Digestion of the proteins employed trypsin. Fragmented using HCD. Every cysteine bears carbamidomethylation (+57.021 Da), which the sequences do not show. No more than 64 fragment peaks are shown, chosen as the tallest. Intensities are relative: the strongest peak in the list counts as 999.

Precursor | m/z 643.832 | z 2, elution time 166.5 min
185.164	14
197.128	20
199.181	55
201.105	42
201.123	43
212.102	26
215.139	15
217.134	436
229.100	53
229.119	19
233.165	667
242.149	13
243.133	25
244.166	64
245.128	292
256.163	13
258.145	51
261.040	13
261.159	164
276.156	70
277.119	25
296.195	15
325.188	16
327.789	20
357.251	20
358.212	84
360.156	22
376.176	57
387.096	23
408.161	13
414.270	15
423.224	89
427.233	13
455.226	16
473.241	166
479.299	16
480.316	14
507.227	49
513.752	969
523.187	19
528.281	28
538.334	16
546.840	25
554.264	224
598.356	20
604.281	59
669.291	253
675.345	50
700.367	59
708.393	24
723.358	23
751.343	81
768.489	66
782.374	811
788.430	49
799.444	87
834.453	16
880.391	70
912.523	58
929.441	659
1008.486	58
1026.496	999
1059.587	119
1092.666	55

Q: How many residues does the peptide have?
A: Its length is 10 residues.

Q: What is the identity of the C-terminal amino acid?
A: That is lysine (K).

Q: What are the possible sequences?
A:
- FLPFLDMFQ(deam)K [0.99]

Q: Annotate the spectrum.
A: 201.12 int(LD-CO) | 217.13 int(PF-CO) | 229.12 int(LD) | 233.17 a2 | 245.13 int(PF) | 258.15 y2-H2O | 261.16 b2 | 276.16 y2 | 277.12 int(FQ(deam)) | 358.21 b3 | 360.16 int(LDM) | 408.16 int(MFQ(deam)) | 423.22 y3 | 473.24 int(PFLD) | 507.23 int(FLDM) | 513.75 y8^2 | 523.19 int(DMFQ(deam)) | 554.26 y4 | 604.28 int(PFLDM) | 669.29 y5 | 751.34 int(PFLDMF) | 782.37 y6 | 929.44 y7 | 1008.49 y8-H2O | 1026.50 y8

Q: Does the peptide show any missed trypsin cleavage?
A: None.

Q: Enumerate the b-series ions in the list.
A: b2 and b3.